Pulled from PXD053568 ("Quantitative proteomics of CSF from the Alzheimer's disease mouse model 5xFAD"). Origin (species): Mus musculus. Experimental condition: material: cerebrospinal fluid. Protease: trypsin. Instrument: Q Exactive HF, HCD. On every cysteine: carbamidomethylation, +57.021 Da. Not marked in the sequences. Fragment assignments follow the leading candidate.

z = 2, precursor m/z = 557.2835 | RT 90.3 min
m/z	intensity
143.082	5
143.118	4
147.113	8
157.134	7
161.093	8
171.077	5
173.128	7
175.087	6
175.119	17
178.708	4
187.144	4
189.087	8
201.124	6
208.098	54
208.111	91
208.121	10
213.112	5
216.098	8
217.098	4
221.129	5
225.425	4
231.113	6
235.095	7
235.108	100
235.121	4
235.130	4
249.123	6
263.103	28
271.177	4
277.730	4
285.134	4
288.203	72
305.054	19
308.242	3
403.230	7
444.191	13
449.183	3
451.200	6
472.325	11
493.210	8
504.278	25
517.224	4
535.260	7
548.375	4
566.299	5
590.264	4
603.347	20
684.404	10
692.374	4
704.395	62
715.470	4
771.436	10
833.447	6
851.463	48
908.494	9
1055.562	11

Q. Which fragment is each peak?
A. 173.128 = int TV-CO; 175.119 = y1; 201.124 = int TV; 221.129 = int FT-CO; 231.113 = int FT-H2O; 235.108 = a2; 249.123 = int FT; 263.103 = b2; 271.177 = y2-NH3; 288.203 = y2; 403.230 = y3; 493.210 = b4-H2O; 504.278 = y4; 603.347 = y5; 704.395 = y6; 833.447 = y7-H2O; 851.463 = y7

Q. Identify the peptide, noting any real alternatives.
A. DFFTVTDLR
Confidence in the match: almost certain, 99%

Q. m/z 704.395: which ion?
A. m/z 704.395 corresponds to y6, i.e. the last 6 residues (TVTDLR), charge 1+.

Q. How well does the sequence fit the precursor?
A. A theoretical m/z of 557.2824 puts the error at +2.0 ppm.